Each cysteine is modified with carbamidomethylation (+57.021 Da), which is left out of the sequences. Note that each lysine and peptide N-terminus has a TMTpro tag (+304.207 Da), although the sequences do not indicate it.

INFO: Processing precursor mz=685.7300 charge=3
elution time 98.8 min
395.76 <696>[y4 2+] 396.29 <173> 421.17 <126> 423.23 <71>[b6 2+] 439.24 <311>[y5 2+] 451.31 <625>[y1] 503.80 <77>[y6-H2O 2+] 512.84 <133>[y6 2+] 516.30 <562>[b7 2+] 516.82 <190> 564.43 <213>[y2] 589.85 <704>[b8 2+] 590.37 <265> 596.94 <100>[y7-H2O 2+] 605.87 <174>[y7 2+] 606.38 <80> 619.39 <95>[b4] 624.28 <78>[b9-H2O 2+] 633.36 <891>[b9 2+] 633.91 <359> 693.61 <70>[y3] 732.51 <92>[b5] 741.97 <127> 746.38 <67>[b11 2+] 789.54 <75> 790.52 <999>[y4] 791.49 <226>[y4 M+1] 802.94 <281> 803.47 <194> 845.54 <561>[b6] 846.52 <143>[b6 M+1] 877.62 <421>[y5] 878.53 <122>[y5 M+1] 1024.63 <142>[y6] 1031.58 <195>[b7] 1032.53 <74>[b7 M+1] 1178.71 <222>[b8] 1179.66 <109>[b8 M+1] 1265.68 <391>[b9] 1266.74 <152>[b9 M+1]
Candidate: EAGGLIWFSPELK - near certain
Calculated monoisotopic mass: 2054.1698 Da
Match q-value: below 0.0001
Observed mass: 2054.168 Da
Order not fixed by the main ion series: E1-G4

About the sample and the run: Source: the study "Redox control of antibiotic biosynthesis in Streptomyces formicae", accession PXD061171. Organism: Streptomyces formicae. The sample: material: whole-cell biomass; medium: SFM agar; time: 5 days growth. Protease for the digest: trypsin. Run on Orbitrap Eclipse, fragmented with CID. Expect fragment mass errors of up to 0.5 m/z.